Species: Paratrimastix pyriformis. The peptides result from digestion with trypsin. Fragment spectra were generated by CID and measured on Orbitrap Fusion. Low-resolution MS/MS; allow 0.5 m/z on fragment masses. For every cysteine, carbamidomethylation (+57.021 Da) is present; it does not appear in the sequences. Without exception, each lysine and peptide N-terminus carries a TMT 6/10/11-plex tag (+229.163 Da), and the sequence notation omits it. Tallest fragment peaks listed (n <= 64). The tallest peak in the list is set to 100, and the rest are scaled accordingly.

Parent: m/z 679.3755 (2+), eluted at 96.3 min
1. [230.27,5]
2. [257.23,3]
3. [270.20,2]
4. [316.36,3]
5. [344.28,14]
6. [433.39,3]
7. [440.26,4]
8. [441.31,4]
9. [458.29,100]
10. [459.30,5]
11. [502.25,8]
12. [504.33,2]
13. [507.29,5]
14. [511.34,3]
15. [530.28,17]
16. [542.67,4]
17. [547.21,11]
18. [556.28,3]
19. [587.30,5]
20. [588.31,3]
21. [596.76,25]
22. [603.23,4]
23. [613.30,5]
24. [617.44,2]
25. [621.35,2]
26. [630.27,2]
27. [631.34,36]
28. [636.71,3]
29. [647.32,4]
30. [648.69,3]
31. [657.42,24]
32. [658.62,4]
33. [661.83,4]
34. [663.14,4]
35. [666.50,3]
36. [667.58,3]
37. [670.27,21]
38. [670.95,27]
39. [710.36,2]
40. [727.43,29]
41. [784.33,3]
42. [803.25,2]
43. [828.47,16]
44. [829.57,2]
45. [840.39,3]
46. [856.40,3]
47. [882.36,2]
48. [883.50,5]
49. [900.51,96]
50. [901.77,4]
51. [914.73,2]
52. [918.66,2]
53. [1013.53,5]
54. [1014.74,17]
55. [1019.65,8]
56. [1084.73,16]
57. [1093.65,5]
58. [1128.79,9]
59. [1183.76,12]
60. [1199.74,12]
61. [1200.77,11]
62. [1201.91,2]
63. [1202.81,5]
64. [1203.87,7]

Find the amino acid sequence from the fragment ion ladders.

The 2+ precursor ion, m/z 679.3755, has neutral mass 1356.736 Da.

Here is the y series, read from the C-terminus and starting from water plus a proton (19.018):
y ion 458.29: +439.27 = a gap (residues unknown)
y ion 727.43: +269.14 = a gap consistent with L/I + R
y ion 828.47: +101.04 = T
y ion 1014.74: +186.27 = W
Going from the last y ion to the whole peptide (MH+): 343.00 = N with the terminal +229.16

b ions read from the N-terminal end; the starting point is a proton (1.007):
b1 344.28: +343.27 = N with the terminal +229.16
b2 530.28: +186.00 = W
b3 631.34: +101.06 = T
b ion 900.51: +269.17 = a gap consistent with L/I + R
b ion 1013.53: +113.02 = L/I
b ion 1084.73: +71.20 = A
b ion 1183.76: +99.03 = V
MH+ less water exceeds the last b ion by 155.97, corresponding to R

Sequence with mass gaps: NWT<gap 269.17>LAVR. Each L may be isoleucine.

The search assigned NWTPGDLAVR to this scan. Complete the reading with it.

269.17 = PGD (calculated 269.101)
Peptide mass: 1356.735 Da (calculated).

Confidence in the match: confident
Matched peaks: 257.23 = y2-NH3 | 344.28 = b1 | 440.26 = y4-H2O | 441.31 = y4-NH3 | 458.29 = y4 | 459.30 = y4 iso1 | 502.25 = a2 | 530.28 = b2 | 556.28 = y5-NH3 | 631.34 = b3 | 670.27 = precursor-H2O 2+ | 727.43 = y7 | 828.47 = y8 | 829.57 = y8 iso1 | 882.36 = b6-H2O | 883.50 = b6-NH3 | 900.51 = b6 | 1013.53 = b7 | 1014.74 = y9 | 1084.73 = b8 | 1183.76 = b9